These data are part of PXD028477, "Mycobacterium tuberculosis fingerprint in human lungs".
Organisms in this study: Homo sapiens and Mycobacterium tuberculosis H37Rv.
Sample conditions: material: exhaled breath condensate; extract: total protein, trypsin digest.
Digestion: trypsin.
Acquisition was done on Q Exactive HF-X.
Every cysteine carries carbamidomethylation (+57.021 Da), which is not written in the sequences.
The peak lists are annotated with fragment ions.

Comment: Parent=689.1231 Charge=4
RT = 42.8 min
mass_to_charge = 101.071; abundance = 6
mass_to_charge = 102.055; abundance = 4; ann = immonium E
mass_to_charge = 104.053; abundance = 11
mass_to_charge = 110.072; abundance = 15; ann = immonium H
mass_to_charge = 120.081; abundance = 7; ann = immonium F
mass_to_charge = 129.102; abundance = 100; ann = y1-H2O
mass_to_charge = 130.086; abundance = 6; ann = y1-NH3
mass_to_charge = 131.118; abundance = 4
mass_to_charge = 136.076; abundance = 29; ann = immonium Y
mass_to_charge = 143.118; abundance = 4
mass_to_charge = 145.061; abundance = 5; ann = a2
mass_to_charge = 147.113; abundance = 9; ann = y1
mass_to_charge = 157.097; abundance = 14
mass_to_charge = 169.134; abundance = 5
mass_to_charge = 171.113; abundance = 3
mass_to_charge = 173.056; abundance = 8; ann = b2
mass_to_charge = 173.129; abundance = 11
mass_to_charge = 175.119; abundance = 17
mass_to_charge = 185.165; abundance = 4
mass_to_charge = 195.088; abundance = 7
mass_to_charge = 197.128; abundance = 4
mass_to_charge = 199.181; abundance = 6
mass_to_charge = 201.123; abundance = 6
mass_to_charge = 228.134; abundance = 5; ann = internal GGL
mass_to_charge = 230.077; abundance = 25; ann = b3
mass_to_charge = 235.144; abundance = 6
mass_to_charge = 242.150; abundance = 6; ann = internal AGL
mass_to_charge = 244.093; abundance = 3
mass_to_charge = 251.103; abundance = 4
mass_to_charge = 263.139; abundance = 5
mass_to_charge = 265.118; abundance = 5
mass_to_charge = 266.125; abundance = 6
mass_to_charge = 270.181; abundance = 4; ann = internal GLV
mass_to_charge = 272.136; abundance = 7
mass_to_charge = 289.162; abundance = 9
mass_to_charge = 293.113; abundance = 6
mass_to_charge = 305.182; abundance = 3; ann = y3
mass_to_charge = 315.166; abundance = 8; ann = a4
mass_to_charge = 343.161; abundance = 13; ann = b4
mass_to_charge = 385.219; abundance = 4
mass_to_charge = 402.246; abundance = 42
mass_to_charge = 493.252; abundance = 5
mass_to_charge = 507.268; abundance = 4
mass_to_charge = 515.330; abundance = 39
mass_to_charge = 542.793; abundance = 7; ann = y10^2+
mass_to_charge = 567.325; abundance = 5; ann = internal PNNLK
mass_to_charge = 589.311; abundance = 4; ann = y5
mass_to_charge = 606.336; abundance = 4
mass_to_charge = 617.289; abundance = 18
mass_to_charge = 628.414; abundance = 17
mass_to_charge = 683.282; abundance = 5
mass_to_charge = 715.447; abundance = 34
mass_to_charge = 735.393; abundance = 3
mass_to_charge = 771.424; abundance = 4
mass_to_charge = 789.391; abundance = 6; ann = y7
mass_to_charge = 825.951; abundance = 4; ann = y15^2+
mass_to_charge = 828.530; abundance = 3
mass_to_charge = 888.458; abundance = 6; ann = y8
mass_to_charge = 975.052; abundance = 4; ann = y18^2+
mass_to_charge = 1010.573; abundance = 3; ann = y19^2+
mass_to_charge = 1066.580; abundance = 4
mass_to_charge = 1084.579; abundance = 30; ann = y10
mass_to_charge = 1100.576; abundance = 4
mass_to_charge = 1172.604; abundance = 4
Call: DGGLVYEAGLKPNNLKPVVAEFHGTK, 99%
Modifications: none | Backbone bonds with an ion: 12 of 25 | Species: Bos taurus | Observed mass: 2752.463 Da | Order not shown by the fragments: D1-G2, V5-E7, G9-K11, P12-K16, P17-V18, A20-E21, F22-H23, G24-T25